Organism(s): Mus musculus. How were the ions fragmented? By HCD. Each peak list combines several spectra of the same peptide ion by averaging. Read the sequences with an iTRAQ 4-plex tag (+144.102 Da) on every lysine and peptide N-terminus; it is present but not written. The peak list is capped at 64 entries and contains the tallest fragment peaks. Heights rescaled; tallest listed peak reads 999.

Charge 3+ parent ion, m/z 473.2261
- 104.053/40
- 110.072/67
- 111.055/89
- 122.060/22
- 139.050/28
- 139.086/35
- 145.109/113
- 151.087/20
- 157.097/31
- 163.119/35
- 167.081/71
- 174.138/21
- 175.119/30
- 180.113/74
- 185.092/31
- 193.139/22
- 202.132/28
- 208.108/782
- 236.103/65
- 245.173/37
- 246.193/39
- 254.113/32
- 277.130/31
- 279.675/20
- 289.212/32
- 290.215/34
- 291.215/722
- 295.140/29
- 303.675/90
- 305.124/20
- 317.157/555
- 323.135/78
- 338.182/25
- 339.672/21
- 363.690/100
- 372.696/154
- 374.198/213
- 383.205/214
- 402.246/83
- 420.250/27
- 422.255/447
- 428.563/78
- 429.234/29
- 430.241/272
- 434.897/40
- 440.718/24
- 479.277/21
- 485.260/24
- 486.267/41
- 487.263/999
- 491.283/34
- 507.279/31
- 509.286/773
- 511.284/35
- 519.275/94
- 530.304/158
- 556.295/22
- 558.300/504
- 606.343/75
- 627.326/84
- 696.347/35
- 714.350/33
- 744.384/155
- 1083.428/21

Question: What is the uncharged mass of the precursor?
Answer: Subtract 1.00728 from the m/z and multiply the result by 3: 1416.656 Da.

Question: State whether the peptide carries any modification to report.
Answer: Yes - phosphorylation on S7.

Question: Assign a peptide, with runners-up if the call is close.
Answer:
1. GDLGASS(+79.97)PSMK	90%
2. GDLGAS(+79.97)SPSMK	10%
Localization is not certain.

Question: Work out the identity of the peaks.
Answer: [(487.263, "b4"), (509.286, "y3"), (291.215, "y1"), (317.157, "b2"), (558.300, "b5"), (422.255, "y2"), (430.241, "b3"), (530.304, "a5"), (145.109, "cleaved tag"), (303.675, "y4 2+"), (627.326, "b6-H2O"), (402.246, "a3"), (606.343, "y4"), (167.081, "int(PS-H2O)"), (104.053, "imm(M)"), (491.283, "y3-H2O"), (714.350, "b7-H3PO4"), (185.092, "int(PS)"), (157.097, "int(PS-CO)"), (202.132, "b1"), (338.182, "y5-H3PO4 2+"), (174.138, "a1")]